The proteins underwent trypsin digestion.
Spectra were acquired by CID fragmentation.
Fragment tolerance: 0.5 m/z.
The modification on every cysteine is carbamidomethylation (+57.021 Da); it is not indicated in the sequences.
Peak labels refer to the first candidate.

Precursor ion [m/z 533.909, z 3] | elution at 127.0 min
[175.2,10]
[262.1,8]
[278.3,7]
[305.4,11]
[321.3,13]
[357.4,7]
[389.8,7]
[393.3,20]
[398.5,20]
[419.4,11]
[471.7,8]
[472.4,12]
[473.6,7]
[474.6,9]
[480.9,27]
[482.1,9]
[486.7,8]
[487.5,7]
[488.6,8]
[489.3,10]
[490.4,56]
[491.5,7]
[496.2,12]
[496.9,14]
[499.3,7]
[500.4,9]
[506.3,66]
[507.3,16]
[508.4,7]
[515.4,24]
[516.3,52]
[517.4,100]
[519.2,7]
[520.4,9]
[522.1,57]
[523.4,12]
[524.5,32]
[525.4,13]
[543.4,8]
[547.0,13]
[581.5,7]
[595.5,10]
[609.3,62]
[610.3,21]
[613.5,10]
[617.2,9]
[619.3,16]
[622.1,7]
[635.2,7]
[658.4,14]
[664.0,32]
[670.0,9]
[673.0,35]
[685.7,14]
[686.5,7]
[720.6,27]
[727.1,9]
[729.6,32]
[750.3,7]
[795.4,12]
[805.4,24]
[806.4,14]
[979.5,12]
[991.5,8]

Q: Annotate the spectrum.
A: 175.2 is y1 +R, 262.1 is y2 +S, 393.3 is y3 +M, 522.1 is y4 +E, 609.3 is y5 +S, 305.4 is y5++, 795.4 is y6 +W, 398.5 is y6++, 471.7 is y7++ +F, 673.0 is y11++, 729.6 is y12++ +I, 357.4 is b4, 472.4 is b5 +D, 543.4 is b6 +A, 658.4 is b7 +D, 805.4 is b8 +F, 991.5 is b9 +W, 496.2 is b9++, 670.0 is b12++ +SEM, 520.4 is y8-H2O++, 613.5 is y10-H2O++, 664.0 is y11-H2O++, 595.5 is b11-H2O++, 610.3 is y5 iso1, 806.4 is b8 iso1

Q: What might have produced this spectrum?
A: AAITDADFWSEMSR, near certain, 99%

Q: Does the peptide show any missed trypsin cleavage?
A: None.

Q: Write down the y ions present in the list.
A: y1, y2, y3, y4, y5, y6, y7, y11 and y12.

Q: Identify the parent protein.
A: Sema domain-containing protein (A0A8W8LTF4), residues 1778 to 1791 (shared; other genes: 1).